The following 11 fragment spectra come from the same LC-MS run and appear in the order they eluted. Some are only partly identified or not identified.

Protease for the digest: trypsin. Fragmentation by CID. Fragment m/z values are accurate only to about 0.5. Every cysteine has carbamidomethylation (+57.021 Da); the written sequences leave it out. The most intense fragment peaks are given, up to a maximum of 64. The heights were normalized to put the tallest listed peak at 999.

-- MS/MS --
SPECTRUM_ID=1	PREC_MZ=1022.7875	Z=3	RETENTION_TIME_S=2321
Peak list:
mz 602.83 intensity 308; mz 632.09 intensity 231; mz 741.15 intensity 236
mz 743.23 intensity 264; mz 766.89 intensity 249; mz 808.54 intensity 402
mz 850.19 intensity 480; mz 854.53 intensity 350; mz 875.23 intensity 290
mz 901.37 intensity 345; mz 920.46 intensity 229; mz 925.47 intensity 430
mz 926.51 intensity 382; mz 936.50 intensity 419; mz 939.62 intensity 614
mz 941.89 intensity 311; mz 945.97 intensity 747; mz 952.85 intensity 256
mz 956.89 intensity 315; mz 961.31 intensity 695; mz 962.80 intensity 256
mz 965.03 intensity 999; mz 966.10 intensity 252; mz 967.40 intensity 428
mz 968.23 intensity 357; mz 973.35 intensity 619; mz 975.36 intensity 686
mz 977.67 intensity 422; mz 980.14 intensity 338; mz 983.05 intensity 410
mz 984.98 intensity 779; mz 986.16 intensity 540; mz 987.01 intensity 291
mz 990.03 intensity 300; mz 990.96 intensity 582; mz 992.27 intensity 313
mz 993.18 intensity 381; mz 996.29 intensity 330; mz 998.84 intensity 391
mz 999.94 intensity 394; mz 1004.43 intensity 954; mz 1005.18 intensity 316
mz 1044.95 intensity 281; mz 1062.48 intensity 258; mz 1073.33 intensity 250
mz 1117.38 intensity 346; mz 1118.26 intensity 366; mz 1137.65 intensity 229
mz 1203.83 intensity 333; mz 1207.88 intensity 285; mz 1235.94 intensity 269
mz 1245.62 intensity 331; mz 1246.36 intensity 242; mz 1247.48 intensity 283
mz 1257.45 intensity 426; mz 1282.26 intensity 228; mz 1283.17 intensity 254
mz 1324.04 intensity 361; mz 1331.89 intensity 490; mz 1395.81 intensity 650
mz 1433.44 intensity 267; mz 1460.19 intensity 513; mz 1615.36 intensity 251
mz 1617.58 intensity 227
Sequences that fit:
#1 ETPWHGQ[+0.9840]GQDQGQGPSQESAAEQGAVEKQ via the M+1 peak, very low, 20%
#2 ETPWHGQGQDQGQGPSQ[+0.9840]ESAAEQGAVEKQ via the M+1 peak, very low, 5%
Marked peaks for the first candidate:
965.03 → y19^2
945.97 → y27^3
975.36 → b18^2
1460.19 → b28^2
1331.89 → b26^2
808.54 → y16^2
1117.38 → y11
901.37 → y18^2 or b17-18^2
1207.88 → y24^2
1247.48 → b11-18
1044.95 → b20-18^2
1433.44 → b13-17
1246.36 → y12 or b24^2
1137.65 → b10
1282.26 → b25^2

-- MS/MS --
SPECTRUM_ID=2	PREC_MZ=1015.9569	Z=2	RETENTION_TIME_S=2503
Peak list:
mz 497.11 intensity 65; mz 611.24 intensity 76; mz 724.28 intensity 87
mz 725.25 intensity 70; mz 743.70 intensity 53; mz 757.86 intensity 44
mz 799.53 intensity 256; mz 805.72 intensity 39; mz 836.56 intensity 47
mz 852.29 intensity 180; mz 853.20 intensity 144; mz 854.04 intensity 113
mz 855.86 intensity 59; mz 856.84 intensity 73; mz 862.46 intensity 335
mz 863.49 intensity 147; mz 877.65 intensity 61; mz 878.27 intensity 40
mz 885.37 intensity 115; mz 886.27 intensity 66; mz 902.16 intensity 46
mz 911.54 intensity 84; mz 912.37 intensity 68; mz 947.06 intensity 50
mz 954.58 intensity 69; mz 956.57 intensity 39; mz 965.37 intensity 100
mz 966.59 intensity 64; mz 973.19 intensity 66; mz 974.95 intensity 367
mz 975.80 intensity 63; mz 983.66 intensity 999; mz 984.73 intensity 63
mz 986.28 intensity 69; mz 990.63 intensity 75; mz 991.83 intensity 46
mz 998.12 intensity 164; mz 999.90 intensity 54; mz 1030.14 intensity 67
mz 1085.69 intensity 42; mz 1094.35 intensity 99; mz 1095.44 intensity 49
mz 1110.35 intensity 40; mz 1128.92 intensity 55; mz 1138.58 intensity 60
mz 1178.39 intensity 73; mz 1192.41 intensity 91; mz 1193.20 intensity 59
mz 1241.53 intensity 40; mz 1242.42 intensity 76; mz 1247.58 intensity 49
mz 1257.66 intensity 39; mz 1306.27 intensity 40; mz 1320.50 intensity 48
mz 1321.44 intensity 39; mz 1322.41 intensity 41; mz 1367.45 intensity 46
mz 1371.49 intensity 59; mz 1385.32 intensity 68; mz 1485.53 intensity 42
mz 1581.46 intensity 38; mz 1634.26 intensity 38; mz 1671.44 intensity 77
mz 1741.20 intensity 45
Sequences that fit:
#1 MEGDLNEM[+15.9949]EIQLNHANR via the M+1 peak, high, 90%
Mods: oxidation on M8
Marked peaks:
862.46 → b15-18^2
799.53 → y13^2
852.29 → y7
885.37 → y15^2
965.37 → y8
1094.35 → y9
724.28 → y6
611.24 → y5
856.84 → y14^2
1178.39 → b10
497.11 → y4
1095.44 → y9 M+1
1241.53 → y10
1306.27 → b11

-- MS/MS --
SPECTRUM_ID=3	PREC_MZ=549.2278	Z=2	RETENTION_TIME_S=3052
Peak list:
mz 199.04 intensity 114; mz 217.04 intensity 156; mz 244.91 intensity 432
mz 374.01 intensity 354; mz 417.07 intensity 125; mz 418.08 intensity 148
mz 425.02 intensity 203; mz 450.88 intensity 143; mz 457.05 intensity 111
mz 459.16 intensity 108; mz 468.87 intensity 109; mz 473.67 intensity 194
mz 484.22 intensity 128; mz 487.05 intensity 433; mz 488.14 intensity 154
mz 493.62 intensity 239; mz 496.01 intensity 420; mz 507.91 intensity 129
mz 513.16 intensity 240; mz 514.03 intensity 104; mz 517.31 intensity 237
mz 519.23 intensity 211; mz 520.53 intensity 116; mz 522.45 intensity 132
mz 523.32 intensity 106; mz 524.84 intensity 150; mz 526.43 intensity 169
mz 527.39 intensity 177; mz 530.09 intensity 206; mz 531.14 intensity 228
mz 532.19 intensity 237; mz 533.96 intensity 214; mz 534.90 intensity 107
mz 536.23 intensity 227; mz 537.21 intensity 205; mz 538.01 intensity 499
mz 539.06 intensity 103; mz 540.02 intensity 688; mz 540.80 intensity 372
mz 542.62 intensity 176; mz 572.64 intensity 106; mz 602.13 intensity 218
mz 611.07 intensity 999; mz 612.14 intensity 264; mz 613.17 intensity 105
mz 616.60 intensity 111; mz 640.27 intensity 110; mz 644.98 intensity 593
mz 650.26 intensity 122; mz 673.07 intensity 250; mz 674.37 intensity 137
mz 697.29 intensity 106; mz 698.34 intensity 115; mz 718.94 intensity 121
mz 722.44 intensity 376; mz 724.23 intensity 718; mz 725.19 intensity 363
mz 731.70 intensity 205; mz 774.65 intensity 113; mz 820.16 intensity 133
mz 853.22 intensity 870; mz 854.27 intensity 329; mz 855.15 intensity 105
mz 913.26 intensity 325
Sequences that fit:
#1 N[+0.9840]EELDAM[+15.9949]MK, moderate, 65%
#2 N[+0.9840]EELDAMM[+15.9949]K, very low, 35%
Positional isomers that this scan does not fully resolve.
Marked peaks for the first candidate:
611.07 → y5
853.22 → y7
724.23 → y6
540.02 → precursor-18^2
487.05 → b4
244.91 → b2
496.01 → y4
725.19 → y6 M+1
374.01 → b3
854.27 → y7 M+1
612.14 → y5 M+1
673.07 → b6
602.13 → b5
425.02 → y3
217.04 → a2
488.14 → b4 M+1
820.16 → b7

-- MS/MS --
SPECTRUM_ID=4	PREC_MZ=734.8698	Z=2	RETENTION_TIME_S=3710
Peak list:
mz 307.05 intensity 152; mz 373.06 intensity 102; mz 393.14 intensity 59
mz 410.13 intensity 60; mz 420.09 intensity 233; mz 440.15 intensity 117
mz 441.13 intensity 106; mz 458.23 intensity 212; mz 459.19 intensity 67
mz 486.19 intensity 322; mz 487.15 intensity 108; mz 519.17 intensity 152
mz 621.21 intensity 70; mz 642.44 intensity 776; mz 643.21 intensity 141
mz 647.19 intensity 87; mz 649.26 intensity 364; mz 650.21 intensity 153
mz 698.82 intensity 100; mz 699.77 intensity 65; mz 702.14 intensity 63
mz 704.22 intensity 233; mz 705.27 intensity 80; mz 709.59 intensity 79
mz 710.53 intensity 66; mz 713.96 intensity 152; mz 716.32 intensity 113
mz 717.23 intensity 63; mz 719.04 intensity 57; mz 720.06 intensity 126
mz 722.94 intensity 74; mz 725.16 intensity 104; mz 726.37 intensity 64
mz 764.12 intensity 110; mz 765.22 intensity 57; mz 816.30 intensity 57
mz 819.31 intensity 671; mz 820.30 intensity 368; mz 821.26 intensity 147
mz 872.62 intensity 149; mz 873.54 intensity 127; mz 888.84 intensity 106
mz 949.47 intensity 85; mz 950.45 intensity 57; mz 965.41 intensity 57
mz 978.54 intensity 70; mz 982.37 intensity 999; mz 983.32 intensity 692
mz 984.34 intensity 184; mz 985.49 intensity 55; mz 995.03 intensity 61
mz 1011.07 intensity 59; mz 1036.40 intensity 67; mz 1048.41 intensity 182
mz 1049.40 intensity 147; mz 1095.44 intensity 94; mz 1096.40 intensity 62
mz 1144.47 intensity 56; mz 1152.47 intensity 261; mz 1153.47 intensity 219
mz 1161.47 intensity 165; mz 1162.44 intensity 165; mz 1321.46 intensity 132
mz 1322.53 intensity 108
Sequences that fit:
#1 ALMGLYN[+0.9840]GQVLCK via the M+1 peak, high, 90%
Mods: deamidation on N7
Marked peaks:
982.37 → y8
642.44 → y11^2
983.32 → y8 M+1
819.31 → y7
820.30 → y7 M+1
649.26 → b6
486.19 → b5
1152.47 → y10
420.09 → y3
704.22 → y6
1153.47 → y10 M+1
458.23 → a5
1048.41 → b10
1161.47 → b11
650.21 → b6 M+1
307.05 → y2
519.17 → y4
1049.40 → b10 M+1
1321.46 → b12
764.12 → b7
1322.53 → b12 M+1
487.15 → b5 M+1
725.16 → precursor-18^2
373.06 → b4
698.82 → y12^2
1095.44 → y9
647.19 → y5
949.47 → b9
705.27 → y6 M+1
621.21 → a6
1096.40 → y9 M+1
410.13 → y7^2
765.22 → b7 M+1
965.41 → y8-17
950.45 → b9 M+1
1144.47 → b11-17

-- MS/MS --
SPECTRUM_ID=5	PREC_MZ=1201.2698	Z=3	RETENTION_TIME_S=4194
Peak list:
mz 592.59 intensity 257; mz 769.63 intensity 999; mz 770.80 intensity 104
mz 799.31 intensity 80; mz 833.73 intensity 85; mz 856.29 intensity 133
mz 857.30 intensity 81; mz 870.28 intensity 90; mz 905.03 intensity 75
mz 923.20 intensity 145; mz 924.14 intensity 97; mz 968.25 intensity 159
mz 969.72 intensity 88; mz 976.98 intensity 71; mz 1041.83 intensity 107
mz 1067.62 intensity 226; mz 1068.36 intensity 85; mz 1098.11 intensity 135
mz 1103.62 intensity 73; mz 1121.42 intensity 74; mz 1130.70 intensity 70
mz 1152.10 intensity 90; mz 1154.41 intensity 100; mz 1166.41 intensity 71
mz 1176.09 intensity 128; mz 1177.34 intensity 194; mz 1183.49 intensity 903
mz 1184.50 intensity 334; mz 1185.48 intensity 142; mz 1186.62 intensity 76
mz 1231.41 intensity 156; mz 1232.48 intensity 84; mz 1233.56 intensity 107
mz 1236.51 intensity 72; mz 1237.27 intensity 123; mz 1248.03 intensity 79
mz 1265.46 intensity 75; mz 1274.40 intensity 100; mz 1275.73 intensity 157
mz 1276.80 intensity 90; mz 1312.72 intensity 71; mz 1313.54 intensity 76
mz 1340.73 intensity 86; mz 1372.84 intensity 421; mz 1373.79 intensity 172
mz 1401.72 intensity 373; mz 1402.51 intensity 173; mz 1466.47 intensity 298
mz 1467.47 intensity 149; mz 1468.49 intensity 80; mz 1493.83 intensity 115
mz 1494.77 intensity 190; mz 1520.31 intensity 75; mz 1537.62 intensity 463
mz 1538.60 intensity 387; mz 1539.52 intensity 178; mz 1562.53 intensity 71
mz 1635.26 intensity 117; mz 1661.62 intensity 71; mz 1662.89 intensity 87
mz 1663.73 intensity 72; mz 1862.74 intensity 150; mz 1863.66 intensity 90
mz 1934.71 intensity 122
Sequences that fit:
#1 VSAVN[+0.9840]AAGEGPPGETEPVTVAEPQEPPTVELDVSVK via the M+1 peak, moderate, 75%
#2 VSAVNAAGEGPPGETEPVTVAEPQ[+0.9840]EPPTVELDVSVK via the M+1 peak, very low, 10%
Marked peaks for the first candidate:
769.63 → y14^2
1183.49 → y11
1537.62 → y14
1372.84 → y26^2
1538.60 → y14 M+1
1184.50 → y11 M+1
1067.62 → y20^2
968.25 → b21^2
1275.73 → y24^2
1237.27 → b14
1934.71 → b21
1635.26 → b33^2
870.28 → y8-18
969.72 → y18^2
833.73 → y15^2
1068.36 → y10-18
1166.41 → y11-17
1312.72 → y12

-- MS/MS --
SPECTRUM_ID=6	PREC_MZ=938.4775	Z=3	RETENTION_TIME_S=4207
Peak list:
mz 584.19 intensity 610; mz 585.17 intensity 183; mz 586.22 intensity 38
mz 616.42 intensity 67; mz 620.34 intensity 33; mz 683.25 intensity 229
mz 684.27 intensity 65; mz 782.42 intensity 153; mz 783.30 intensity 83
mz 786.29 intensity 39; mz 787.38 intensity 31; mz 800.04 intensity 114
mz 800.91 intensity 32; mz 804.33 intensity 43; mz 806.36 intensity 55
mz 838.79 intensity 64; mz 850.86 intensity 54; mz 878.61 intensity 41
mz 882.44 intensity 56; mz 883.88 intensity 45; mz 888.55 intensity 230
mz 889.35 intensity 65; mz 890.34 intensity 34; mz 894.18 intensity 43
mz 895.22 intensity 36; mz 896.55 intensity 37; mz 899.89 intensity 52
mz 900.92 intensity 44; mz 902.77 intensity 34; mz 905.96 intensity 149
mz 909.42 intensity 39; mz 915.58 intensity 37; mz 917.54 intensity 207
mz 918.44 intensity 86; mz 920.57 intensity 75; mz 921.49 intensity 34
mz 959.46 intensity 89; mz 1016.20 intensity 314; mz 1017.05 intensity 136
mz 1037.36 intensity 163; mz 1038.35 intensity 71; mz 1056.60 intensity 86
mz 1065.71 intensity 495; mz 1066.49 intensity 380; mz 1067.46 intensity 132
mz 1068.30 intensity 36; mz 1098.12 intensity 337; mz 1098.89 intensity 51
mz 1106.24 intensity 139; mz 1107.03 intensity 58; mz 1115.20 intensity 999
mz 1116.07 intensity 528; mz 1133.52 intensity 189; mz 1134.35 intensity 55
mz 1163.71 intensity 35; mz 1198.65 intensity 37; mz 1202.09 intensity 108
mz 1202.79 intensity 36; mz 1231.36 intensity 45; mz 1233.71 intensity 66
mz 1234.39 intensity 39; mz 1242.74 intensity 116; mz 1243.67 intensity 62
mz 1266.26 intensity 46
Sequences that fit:
#1 HGLSDPSEITPPIQAQDMIVVPSAPGR via the M+1 peak, moderate, 70%
#2 HGLSDPSEITPPIQAQDMIVVPSAPGR[+0.9840], very low, 10%
Marked peaks for the first candidate:
1115.20 → b21^2
584.19 → y6
1065.71 → b20^2
1016.20 → b19^2
888.55 → y17^2
683.25 → y7
585.17 → y6 M+1
1037.36 → b10
782.42 → y8
1242.74 → b24^2
959.46 → b18^2
1056.60 → b20-18^2
783.30 → y8 M+1
1038.35 → b10 M+1
684.27 → y7 M+1
1231.36 → b12
1163.71 → b22^2

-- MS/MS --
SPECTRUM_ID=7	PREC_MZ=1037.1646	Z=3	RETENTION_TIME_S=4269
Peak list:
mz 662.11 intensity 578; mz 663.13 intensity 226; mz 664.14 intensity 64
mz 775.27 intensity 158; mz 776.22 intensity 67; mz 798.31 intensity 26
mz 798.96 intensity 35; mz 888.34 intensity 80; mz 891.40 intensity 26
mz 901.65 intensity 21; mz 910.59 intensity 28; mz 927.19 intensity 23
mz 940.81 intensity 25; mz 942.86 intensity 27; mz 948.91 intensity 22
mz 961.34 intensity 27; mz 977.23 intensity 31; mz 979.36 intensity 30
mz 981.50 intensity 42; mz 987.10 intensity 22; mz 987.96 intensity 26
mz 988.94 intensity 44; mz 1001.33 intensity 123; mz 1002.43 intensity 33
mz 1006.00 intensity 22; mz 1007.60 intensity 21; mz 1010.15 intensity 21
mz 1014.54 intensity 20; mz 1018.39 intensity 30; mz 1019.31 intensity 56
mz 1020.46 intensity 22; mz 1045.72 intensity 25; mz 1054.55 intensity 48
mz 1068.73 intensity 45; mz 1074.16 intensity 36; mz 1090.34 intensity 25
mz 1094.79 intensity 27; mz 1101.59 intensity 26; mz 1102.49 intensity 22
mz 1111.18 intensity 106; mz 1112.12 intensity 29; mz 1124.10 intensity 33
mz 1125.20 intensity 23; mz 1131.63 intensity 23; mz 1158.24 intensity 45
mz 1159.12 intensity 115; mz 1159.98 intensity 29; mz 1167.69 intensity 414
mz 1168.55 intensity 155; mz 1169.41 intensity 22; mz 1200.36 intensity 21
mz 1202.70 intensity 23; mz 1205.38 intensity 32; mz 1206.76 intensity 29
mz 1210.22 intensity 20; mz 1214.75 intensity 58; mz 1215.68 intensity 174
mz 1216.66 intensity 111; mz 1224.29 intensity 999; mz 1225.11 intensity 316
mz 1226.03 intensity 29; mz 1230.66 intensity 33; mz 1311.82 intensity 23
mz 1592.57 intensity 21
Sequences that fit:
#1 DGVHDIPEDAQLETAENSSVIIIPECTR via the M+1 peak, very low, 30%
Marked peaks:
1224.29 → b23^2
662.11 → y5
1167.69 → b22^2
663.13 → y5 M+1
775.27 → y6
1001.33 → y8
1111.18 → b21^2
888.34 → y7
776.22 → y6 M+1
1054.55 → b20^2
1002.43 → y8 M+1

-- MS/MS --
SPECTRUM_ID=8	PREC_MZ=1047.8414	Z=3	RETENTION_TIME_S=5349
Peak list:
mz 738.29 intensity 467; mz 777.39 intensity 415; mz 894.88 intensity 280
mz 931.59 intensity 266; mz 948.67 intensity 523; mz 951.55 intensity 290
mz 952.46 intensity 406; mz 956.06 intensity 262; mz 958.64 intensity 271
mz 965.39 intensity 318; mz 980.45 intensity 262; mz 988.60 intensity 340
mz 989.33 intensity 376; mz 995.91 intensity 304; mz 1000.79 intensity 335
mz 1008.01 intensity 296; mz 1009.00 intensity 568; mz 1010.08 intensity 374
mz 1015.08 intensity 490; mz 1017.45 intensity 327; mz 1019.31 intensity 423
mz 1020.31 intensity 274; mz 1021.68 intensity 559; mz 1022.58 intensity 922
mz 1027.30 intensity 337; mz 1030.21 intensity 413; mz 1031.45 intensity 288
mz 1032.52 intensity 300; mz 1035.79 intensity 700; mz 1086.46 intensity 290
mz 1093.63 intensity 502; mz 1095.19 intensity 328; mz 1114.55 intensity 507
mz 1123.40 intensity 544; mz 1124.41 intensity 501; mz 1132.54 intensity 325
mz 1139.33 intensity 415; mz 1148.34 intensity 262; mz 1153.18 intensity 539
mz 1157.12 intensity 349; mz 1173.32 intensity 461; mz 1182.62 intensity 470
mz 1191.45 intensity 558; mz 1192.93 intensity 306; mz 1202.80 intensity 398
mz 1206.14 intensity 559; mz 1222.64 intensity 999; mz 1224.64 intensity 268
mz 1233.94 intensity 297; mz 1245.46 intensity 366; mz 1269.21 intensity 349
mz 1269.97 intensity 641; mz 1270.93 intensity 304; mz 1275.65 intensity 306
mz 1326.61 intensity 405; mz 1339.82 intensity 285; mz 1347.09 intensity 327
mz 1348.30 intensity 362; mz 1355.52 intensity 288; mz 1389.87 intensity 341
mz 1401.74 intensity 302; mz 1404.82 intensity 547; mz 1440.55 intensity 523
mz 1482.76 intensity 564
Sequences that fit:
#1 YWVN[+0.9840]TLSSSSLLTNADYTTGQVFDLSEK via the M+1 peak, moderate, 65%
#2 YWVNTLSSSSLLTN[+0.9840]ADYTTGQVFDLSEK via the M+1 peak, very low, 20%
Marked peaks for the first candidate:
1022.58 → y9
1123.40 → y10
738.29 → y6
952.46 → b8
1389.87 → b25^2
1095.19 → y20^2
1347.09 → y25^2
965.39 → y8
1275.65 → b23^2
1008.01 → y18^2
951.55 → y17^2
1086.46 → y20-17^2 or y20-18^2
894.88 → y16^2
1224.64 → y11

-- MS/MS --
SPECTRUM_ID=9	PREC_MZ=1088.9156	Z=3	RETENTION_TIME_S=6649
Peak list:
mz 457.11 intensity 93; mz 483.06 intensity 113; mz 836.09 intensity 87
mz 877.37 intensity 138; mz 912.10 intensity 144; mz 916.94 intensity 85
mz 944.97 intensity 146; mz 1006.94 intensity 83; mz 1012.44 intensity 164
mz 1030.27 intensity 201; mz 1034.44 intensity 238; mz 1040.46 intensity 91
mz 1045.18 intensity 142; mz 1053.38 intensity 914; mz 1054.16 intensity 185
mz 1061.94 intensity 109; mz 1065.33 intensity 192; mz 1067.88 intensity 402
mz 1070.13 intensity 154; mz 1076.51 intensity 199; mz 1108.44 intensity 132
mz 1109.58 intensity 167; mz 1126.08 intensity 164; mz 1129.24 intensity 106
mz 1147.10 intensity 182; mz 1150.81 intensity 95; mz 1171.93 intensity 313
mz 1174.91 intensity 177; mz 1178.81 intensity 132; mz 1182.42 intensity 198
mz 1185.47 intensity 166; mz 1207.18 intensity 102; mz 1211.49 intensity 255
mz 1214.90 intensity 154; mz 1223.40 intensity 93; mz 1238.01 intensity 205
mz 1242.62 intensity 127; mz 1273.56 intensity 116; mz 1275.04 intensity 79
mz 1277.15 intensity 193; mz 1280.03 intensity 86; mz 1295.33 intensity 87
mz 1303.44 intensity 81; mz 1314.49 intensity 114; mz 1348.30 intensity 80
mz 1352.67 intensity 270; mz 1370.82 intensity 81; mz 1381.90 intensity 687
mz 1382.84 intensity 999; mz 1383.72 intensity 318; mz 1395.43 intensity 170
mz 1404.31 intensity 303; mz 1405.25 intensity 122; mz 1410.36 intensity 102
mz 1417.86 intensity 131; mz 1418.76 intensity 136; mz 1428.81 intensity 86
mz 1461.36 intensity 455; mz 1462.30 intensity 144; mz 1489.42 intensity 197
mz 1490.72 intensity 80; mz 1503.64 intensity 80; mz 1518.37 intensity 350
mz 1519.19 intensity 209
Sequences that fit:
#1 EDVMNISLQSGVLSSFTAFIAINKELNKPV, moderate, 65%
Marked peaks:
1461.36 → y27^2
1404.31 → b26^2
1030.27 → b9
1182.42 → y22^2
1108.44 → y10-17
457.11 → y4
1348.30 → b25^2

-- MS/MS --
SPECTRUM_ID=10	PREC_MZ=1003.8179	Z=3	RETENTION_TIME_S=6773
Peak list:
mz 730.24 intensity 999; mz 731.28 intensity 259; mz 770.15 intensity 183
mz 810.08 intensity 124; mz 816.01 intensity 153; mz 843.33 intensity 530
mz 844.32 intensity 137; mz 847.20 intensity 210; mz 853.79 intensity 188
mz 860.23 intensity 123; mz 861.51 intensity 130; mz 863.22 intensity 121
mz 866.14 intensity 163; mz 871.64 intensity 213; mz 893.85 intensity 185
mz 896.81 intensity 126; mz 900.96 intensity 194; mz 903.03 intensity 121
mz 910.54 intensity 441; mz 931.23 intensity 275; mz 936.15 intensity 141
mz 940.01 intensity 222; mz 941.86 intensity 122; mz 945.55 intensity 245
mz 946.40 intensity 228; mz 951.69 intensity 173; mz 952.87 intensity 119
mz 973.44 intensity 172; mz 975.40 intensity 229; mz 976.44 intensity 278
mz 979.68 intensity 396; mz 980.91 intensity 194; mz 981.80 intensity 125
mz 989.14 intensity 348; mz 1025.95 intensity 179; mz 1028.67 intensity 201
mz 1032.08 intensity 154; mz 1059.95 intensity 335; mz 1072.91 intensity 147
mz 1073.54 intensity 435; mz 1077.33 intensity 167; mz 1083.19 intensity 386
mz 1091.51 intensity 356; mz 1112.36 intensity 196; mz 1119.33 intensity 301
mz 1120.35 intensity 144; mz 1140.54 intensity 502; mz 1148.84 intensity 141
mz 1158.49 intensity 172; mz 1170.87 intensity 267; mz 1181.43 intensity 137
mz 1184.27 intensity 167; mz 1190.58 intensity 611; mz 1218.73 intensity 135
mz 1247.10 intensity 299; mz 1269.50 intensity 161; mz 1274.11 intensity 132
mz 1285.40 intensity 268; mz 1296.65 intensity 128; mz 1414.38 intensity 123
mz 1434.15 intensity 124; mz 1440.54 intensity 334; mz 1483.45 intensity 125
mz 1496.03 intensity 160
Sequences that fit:
#1 DNNPVVMLENELMYGVAFELPAEAQSK via the M+1 peak, low, 50%
#2 DNNPVVMLEN[+0.9840]ELMYGVAFELPAEAQSK, very low, 5%
The extra dalton could be deamidation or an isotope peak.
Marked peaks for the first candidate:
730.24 → y7
1190.58 → y11
843.33 → y8
1140.54 → b20^2
1083.19 → b19^2
1119.33 → y10
731.28 → y7 M+1
945.55 → b17^2
770.15 → b7
1120.35 → y10 M+1
844.32 → y8 M+1
860.23 → b15^2
941.86 → y17^2

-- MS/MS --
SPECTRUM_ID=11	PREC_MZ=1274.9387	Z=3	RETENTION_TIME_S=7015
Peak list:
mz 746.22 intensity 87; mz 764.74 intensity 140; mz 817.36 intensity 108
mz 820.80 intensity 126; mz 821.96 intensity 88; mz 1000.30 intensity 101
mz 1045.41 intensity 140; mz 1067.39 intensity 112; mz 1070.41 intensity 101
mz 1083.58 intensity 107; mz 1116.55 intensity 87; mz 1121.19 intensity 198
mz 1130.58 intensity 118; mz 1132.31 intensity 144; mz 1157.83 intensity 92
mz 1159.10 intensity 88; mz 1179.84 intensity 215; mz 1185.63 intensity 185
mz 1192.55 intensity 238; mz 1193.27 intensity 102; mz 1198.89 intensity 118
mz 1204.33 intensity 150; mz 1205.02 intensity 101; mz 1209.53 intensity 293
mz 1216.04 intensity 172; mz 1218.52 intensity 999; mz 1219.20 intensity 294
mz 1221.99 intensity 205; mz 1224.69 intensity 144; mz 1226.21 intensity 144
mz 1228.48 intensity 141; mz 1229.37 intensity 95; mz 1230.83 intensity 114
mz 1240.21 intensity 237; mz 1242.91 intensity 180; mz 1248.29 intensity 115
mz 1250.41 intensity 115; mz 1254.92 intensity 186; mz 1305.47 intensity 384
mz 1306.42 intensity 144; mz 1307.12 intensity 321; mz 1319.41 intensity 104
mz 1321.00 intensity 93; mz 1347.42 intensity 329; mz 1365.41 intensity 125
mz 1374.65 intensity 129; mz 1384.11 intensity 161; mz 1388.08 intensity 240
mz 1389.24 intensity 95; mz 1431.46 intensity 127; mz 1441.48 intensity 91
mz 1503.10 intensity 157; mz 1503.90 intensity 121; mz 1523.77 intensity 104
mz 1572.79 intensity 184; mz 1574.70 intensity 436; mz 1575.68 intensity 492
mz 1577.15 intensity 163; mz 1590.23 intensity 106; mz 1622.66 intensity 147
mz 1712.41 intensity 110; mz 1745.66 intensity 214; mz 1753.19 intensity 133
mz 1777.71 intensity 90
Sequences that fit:
#1 SLSVSSLPGLEDWEDEFDPENAVLFEVAWEVANK via the M+1 peak, high, 90%
Mods: none
Marked peaks:
1574.70 → y27^2
1305.47 → y11
1209.53 → b22^2
1192.55 → y10
1185.63 → b12
1572.79 → y14-17
1503.10 → b27^2
1226.21 → y21^2
1306.42 → y11 M+1
1045.41 → y9
817.36 → y7
1319.41 → y22^2
1070.41 → b11
1441.48 → y24^2
746.22 → y6